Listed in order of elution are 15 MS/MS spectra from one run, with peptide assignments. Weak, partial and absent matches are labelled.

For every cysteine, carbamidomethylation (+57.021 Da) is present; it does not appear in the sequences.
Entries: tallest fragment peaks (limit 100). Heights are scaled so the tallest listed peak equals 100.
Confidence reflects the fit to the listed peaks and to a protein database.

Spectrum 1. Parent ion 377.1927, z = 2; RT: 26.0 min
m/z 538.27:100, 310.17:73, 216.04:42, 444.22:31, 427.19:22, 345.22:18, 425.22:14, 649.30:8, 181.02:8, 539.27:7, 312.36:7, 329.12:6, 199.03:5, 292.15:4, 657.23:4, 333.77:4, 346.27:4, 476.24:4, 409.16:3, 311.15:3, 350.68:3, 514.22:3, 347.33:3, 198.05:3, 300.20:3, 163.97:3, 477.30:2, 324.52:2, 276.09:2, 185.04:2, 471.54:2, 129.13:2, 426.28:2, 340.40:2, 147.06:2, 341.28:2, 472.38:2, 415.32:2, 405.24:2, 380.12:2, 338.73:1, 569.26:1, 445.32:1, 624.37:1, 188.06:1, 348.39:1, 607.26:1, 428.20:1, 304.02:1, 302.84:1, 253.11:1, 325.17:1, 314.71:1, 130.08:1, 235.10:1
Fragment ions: none made
Top hit: not identified

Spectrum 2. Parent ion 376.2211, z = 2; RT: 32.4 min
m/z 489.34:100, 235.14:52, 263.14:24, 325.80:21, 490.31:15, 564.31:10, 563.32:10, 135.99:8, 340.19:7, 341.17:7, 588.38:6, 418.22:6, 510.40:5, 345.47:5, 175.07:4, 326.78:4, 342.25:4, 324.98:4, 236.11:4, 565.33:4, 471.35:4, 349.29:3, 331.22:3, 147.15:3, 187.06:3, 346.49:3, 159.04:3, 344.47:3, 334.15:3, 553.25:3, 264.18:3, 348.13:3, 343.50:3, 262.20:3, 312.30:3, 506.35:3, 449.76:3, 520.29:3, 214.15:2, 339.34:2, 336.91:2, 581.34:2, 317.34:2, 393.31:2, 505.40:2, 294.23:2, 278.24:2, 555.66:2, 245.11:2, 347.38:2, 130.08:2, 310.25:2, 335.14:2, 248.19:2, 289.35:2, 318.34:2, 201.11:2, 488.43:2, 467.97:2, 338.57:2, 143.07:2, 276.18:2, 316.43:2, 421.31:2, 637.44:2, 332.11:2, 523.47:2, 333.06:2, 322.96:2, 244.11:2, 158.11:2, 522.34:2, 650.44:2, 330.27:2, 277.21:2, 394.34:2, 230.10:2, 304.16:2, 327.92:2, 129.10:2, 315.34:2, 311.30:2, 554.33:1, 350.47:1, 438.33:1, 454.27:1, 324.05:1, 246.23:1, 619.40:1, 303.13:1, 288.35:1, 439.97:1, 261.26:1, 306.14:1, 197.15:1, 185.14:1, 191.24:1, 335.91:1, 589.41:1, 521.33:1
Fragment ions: 147.15 (y1), 248.19 (y2), 418.22 (y4), 489.34 (y5), 588.38 (y6), 263.14 (b2), 334.15 (b3), 130.08 (y1-NH3), 471.35 (y5-H2O), 245.11 (b2-H2O), 235.14 (a2), 490.31 (y5 isotope), 589.41 (y6 isotope)
Top hit: YVAGLTK (low)

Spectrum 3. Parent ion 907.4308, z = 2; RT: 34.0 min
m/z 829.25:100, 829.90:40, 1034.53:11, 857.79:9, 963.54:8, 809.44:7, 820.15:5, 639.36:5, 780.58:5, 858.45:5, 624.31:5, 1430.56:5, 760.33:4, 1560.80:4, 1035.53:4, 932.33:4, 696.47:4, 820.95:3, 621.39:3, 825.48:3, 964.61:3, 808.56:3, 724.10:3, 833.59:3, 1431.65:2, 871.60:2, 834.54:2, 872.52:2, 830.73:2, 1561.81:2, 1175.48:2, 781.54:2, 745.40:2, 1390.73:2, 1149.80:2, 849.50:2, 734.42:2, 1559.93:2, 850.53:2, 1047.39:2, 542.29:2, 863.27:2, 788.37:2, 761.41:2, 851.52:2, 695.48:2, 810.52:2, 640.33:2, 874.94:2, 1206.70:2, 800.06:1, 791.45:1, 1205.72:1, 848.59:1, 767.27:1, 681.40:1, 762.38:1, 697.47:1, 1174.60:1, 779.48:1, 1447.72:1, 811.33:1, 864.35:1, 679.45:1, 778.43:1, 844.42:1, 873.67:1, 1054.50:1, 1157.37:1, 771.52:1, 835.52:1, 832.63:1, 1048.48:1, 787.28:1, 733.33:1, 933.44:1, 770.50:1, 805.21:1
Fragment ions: none made
Top hit: unidentified

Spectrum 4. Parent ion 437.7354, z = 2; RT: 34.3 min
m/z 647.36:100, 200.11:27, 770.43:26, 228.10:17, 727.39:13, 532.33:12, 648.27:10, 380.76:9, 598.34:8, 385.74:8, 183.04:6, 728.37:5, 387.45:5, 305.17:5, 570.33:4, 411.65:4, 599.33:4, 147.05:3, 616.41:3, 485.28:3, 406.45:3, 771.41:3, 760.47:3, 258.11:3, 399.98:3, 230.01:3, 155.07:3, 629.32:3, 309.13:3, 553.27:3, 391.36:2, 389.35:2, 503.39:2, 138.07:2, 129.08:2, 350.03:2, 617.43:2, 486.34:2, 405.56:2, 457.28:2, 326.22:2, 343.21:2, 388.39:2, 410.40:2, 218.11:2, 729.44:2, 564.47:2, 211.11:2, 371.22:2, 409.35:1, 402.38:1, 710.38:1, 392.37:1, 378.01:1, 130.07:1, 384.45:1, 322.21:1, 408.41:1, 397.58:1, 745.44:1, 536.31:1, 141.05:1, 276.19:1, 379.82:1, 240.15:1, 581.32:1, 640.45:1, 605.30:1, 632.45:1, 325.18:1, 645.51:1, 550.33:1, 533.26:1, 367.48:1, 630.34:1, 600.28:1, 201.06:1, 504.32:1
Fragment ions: 147.05 (y1), 305.17 (y3), 532.33 (y5), 647.36 (y6), 760.47 (y7), 380.76 (y7 2+), 228.10 (b2), 570.33 (b5), 728.37 (b7), 553.27 (b5-NH3), 200.11 (a2 or y2-H2O), 533.26 (y5 isotope), 648.27 (y6 isotope), 729.44 (b7 isotope)
Top hit: NLDNLSAK (high)
Monoisotopic mass: 873.4556 Da
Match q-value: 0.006

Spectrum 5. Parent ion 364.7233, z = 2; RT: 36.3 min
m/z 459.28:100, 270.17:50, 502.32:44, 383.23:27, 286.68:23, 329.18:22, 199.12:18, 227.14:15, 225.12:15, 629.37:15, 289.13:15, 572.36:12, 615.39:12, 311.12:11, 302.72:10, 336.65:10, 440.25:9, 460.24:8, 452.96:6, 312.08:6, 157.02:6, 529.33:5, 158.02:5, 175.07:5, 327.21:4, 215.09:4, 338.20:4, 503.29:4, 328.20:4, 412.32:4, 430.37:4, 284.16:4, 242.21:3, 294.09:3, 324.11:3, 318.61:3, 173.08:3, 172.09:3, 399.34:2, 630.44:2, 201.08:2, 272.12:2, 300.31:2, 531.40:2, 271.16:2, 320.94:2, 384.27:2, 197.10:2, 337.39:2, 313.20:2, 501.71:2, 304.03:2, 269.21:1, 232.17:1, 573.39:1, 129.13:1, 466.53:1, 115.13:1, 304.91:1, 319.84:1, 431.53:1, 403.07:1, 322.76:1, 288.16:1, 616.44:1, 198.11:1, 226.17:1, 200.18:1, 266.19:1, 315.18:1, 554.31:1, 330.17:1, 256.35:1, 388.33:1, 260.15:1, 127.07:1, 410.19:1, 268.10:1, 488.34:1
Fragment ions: 175.07 (y1), 289.13 (y3), 459.28 (y5), 572.36 (y6), 286.68 (y6 2+), 629.37 (y7), 157.02 (b2), 270.17 (b3), 383.23 (b4), 440.25 (b5), 215.09 (y2-NH3), 272.12 (y3-NH3), 329.18 (y4-NH3), 242.21 (a3), 384.27 (b4 isotope), 460.24 (y5 isotope), 573.39 (y6 isotope), 630.44 (y7 isotope)
Top hit: VGIIGGGR (high)
Monoisotopic mass: 727.4341 Da
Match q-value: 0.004

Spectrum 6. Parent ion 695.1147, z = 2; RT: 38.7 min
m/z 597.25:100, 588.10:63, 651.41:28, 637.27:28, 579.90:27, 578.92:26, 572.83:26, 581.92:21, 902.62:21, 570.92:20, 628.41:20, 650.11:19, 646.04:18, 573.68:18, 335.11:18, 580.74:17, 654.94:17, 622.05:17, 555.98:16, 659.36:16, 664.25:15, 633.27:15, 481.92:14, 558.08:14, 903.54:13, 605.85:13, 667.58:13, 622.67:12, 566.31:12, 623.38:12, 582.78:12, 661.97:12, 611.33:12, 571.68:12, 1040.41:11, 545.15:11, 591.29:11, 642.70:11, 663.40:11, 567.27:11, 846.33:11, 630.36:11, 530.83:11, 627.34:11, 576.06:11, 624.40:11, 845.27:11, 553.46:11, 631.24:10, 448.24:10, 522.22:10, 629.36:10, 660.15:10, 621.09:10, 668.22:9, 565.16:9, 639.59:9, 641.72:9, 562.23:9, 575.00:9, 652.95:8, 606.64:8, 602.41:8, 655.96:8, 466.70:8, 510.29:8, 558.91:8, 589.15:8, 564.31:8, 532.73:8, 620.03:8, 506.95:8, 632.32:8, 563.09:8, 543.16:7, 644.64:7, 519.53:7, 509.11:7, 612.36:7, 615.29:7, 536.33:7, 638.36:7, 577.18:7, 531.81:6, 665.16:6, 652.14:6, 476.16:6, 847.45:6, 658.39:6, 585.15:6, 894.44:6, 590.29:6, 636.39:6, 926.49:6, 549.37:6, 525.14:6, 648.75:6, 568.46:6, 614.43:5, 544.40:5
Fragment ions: none made
Top hit: unknown

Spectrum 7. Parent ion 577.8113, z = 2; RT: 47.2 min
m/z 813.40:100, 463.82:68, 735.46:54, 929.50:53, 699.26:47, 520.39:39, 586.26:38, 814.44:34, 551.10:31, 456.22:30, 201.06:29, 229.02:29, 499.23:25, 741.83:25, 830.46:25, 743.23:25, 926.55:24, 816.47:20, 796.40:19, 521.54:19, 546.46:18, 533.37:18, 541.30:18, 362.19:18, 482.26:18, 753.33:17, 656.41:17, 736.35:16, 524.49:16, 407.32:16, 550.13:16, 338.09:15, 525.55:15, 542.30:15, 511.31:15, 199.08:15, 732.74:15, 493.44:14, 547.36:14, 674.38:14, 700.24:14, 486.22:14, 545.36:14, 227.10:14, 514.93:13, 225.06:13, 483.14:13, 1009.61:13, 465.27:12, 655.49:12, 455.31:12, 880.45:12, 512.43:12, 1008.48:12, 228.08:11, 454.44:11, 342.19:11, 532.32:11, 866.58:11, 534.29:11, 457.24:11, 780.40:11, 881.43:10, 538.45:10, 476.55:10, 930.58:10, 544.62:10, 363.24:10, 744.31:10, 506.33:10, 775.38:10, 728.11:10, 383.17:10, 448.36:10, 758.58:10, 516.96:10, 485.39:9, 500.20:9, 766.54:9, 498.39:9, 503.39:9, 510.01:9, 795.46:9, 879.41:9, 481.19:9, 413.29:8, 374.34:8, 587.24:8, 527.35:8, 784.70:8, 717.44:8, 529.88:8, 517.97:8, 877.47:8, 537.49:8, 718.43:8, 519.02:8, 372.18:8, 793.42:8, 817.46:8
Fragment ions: 362.19 (y3), 499.23 (y4), 586.26 (y5), 699.26 (y6), 813.40 (y7), 926.55 (y8), 463.82 (y8 2+), 520.39 (y9 2+), 229.02 (b2), 342.19 (b3), 456.22 (b4), 656.41 (b6), 793.42 (b7), 880.45 (b8), 1008.48 (b9), 481.19 (y4-H2O), 482.26 (y4-NH3), 796.40 (y7-NH3), 775.38 (b7-H2O), 201.06 (a2), 457.24 (b4 isotope), 500.20 (y4 isotope), 587.24 (y5 isotope), 700.24 (y6 isotope), 814.44 (y7 isotope)
Top hit: DLINLSHSQK (very high)
Monoisotopic mass: 1153.6091 Da
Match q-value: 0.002

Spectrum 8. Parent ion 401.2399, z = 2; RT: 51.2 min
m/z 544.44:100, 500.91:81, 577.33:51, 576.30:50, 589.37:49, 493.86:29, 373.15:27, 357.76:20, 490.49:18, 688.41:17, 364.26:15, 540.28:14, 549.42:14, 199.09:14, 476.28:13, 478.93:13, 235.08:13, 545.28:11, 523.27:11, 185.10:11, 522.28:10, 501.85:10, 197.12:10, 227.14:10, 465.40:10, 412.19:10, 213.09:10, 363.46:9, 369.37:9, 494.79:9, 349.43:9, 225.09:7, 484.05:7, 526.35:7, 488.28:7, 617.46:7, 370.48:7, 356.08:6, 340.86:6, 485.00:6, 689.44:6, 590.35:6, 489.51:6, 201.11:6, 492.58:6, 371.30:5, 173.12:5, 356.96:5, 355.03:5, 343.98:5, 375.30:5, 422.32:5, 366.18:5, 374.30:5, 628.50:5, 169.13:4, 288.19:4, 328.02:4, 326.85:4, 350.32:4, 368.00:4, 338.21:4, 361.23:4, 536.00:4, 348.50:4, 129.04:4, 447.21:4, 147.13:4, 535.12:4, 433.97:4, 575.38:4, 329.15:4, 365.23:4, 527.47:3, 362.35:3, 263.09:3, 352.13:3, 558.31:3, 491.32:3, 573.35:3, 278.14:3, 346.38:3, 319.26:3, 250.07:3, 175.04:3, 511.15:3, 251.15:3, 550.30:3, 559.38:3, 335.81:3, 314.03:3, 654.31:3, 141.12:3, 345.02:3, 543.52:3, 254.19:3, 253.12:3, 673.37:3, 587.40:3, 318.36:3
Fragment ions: none made
Top hit: no peptide assigned

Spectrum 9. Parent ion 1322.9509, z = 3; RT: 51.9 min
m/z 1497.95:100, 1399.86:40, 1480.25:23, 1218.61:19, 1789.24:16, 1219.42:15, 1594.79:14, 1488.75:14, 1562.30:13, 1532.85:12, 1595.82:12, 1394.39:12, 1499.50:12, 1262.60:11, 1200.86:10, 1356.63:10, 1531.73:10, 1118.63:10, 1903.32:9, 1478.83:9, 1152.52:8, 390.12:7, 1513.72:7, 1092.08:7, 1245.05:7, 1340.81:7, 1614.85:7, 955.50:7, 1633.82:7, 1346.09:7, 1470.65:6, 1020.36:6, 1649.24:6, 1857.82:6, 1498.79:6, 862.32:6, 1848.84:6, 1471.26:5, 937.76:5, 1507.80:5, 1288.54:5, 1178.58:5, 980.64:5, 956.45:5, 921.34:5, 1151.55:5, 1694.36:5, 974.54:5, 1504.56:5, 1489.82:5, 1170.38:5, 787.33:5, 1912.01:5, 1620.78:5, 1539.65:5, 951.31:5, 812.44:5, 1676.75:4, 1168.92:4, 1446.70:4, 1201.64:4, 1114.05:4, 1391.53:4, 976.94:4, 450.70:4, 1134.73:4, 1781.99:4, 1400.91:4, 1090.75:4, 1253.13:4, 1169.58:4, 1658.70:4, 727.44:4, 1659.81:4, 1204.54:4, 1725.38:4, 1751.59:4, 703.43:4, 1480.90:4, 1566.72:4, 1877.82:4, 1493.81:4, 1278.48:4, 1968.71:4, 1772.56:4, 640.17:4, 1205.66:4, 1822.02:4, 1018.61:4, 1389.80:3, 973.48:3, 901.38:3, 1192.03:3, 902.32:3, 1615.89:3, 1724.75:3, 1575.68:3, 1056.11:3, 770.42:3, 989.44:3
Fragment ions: 390.12 (y3), 703.43 (y6), 1118.63 (y10), 1507.80 (y14), 1594.79 (y15), 1218.61 (y23 2+), 1356.63 (y26 2+), 1399.86 (y27 2+), 1497.95 (y29 2+), 973.48 (b9), 1169.58 (b11), 1531.73 (b15), 1857.82 (b18), 1789.24 (b35 2+), 1488.75 (y29-H2O 2+), 955.50 (b9-H2O), 1151.55 (b11-H2O), 1152.52 (b11-NH3), 1513.72 (b15-H2O), 1595.82 (y15 isotope)
Top hit: GQSQSQQTQPVSTSSPQTSQNSVSNSTSSTNLALENEK (high)
Monoisotopic mass: 3965.8322 Da
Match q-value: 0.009

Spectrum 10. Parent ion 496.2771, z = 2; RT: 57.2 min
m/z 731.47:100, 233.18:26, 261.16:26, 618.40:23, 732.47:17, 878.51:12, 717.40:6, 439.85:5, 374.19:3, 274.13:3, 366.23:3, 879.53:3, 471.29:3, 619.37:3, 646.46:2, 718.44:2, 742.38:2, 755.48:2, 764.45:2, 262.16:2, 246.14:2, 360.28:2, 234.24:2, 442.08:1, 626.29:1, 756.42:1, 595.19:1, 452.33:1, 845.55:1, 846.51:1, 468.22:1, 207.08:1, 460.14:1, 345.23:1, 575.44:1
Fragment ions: 360.28 (y3), 618.40 (y5), 731.47 (y6), 366.23 (y6 2+), 878.51 (y7), 439.85 (y7 2+), 261.16 (b2), 374.19 (b3), 471.29 (y4-H2O), 233.18 (a2), 619.37 (y5 isotope), 732.47 (y6 isotope), 879.53 (y7 isotope)
Top hit: IFLEENVK (high)
Monoisotopic mass: 990.5386 Da
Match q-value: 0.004

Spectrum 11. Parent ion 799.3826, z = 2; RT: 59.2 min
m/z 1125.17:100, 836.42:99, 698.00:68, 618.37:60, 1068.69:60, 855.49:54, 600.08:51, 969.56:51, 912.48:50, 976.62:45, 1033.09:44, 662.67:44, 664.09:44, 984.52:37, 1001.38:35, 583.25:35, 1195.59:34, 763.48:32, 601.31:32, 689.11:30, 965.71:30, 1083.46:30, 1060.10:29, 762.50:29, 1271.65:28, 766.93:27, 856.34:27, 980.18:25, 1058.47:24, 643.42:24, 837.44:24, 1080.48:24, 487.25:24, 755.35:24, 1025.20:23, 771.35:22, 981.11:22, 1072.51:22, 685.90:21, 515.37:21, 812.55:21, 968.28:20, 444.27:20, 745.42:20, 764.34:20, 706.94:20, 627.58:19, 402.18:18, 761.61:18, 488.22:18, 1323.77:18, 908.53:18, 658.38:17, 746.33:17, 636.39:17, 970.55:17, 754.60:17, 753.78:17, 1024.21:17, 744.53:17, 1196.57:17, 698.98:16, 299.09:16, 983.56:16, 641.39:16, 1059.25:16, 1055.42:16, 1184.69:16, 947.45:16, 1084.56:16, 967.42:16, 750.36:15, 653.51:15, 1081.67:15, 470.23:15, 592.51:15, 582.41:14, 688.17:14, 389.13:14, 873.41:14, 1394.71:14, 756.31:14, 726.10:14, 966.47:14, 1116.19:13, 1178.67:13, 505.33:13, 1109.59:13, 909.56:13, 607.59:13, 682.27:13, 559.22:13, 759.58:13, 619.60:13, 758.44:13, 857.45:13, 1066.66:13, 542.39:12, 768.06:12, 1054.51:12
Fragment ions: 402.18 (y3), 515.37 (y4), 643.42 (y5), 758.44 (y6), 855.49 (y7), 912.48 (y8), 969.56 (y9), 542.39 (y10 2+), 1184.69 (y11), 1271.65 (y12), 636.39 (y12 2+), 1083.46 (b10), 299.09 (a2), 487.25 (a4), 658.38 (a6), 856.34 (y7 isotope), 970.55 (y9 isotope), 1084.56 (b10 isotope)
Top hit: YYSTNGGPDQILNR (high)
Monoisotopic mass: 1596.7532 Da
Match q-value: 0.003

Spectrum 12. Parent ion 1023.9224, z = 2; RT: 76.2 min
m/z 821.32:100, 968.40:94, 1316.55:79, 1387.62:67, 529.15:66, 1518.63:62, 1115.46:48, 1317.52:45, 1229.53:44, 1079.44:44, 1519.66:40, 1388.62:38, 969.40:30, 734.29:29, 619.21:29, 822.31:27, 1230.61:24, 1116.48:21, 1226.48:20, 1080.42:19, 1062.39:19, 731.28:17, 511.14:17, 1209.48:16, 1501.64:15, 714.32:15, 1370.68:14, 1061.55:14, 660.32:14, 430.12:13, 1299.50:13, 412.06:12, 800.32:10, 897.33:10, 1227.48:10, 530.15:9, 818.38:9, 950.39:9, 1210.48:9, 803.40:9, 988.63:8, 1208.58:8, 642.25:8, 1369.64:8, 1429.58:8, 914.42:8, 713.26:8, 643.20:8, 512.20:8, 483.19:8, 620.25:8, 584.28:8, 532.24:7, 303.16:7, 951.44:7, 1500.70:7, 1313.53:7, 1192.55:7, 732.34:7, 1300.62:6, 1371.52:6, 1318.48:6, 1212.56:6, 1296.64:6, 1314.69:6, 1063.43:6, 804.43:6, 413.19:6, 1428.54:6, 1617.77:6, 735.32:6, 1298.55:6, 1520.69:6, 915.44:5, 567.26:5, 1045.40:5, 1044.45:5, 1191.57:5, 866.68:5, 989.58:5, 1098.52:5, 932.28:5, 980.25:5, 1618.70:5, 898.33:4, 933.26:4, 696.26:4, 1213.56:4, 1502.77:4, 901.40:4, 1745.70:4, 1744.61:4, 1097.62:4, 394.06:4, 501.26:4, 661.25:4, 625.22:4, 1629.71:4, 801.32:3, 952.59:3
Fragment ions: none made
Top hit: no reliable match

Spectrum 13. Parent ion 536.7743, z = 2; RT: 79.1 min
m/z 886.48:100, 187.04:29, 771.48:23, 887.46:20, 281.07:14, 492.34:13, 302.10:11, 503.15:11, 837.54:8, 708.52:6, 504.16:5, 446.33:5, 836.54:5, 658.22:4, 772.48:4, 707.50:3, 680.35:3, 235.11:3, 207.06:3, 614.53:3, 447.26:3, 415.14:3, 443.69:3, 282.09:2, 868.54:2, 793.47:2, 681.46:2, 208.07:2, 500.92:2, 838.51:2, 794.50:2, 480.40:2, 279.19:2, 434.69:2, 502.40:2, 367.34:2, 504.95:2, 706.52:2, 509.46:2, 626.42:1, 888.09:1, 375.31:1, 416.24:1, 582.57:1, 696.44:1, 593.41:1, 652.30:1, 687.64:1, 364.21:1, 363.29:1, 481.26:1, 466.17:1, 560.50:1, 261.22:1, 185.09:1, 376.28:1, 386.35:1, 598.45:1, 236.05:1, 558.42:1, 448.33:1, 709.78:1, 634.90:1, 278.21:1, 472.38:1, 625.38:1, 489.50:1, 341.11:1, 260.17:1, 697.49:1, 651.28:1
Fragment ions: none made
Top hit: unidentified

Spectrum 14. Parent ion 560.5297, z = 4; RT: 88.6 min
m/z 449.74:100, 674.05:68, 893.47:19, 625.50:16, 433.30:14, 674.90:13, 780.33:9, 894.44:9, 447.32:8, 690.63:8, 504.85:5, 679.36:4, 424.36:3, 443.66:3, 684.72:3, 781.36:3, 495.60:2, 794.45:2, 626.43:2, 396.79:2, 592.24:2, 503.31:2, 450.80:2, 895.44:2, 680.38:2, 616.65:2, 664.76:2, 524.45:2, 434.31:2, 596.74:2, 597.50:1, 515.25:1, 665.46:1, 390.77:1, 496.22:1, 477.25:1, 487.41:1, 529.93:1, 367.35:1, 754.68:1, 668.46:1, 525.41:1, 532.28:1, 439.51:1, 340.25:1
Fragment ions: none made
Top hit: no peptide assigned

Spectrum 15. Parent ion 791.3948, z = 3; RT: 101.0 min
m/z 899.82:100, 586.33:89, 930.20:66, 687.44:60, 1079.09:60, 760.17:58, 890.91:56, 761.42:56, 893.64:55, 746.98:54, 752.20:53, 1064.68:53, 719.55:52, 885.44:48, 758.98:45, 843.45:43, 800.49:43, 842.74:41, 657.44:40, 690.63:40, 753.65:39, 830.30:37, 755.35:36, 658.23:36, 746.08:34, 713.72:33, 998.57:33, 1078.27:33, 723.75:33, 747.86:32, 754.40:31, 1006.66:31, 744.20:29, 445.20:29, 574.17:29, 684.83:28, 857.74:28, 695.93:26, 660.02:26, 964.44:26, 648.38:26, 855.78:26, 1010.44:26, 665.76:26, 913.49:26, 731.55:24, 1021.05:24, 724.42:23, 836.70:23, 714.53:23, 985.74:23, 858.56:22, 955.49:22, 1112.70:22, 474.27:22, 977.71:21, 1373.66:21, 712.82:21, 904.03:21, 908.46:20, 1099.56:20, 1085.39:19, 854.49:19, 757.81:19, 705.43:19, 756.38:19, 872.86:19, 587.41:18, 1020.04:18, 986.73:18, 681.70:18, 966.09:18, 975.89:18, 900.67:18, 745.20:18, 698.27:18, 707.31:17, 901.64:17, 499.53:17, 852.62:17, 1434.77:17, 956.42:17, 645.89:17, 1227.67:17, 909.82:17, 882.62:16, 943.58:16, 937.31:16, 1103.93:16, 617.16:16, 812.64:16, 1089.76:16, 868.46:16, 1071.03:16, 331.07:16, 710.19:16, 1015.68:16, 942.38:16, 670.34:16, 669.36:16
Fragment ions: 331.07 (y3), 586.33 (y6), 657.44 (y7), 885.44 (y9), 998.57 (y10), 843.45 (y16 2+), 899.82 (y17 2+), 964.44 (y18 2+), 445.20 (b4), 574.17 (b5), 687.44 (b6), 868.46 (y9-NH3), 669.36 (b6-H2O), 670.34 (b6-NH3), 913.49 (b8-H2O), 587.41 (y6 isotope)
Top hit: [Gln->pyro-Glu]-QGIYEIDENSLEILDAPSASPK (moderate)

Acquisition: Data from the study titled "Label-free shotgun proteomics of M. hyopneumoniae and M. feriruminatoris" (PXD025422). Organisms in this study: Mesomycoplasma hyopneumoniae 232 and Mycoplasma feriruminatoris. Conditions of this sample: strain: 232; material: cells; medium: Hayflick medium without glucose with 0.5% sodium pyruvate; time: 48 h growth. Peptides were generated by digestion with trypsin. Fragmentation by CID; spectra measured on LTQ Orbitrap Velos. Fragment masses are of low resolution, good to about 0.5 m/z.